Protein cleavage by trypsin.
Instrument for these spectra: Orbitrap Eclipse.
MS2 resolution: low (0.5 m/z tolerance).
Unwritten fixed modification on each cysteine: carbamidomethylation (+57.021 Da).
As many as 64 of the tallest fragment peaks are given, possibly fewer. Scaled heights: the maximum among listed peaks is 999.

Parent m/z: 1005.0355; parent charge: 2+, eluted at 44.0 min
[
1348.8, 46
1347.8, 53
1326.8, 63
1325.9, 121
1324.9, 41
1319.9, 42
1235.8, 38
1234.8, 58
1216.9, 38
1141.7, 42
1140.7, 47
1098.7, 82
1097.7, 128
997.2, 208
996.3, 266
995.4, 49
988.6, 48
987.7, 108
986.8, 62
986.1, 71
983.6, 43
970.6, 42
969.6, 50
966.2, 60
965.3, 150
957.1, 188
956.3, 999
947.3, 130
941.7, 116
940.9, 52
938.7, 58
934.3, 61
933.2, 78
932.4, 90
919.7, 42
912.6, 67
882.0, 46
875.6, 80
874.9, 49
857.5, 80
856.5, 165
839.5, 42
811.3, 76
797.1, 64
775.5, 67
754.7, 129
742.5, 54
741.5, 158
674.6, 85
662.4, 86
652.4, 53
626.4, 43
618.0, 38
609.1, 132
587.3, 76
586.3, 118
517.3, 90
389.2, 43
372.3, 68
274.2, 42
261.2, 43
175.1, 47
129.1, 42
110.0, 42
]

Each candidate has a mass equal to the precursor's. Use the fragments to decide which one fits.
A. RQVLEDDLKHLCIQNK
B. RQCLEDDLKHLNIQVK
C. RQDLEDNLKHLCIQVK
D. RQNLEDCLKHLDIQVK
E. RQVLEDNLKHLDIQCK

RQVLEDDLKHLCIQNK, option A. Ion matches (b and y): 18 for A, 2 for B, 3 for C, 2 for D and 3 for E.

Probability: 99%
Fragment ions:
m/z 996.3: prec-H2O++
m/z 856.5: b7
m/z 741.5: b6
m/z 754.7: b12++
m/z 1097.7: b9
m/z 932.4: b15++
m/z 662.4: y5
m/z 674.6: b11++
m/z 1098.7: b9 M+1
m/z 857.5: b7 M+1
m/z 372.3: y3-NH3
m/z 912.6: y7
m/z 775.5: y6
m/z 1234.8: b10
m/z 742.5: b6 M+1
m/z 1347.8: b11
m/z 969.6: b8
m/z 1348.8: b11 M+1
m/z 261.2: y2
m/z 626.4: b5
m/z 389.2: y3
m/z 110.0: imm(H)
m/z 839.5: b7-NH3
m/z 1216.9: b10-H2O
m/z 1235.8: b10 M+1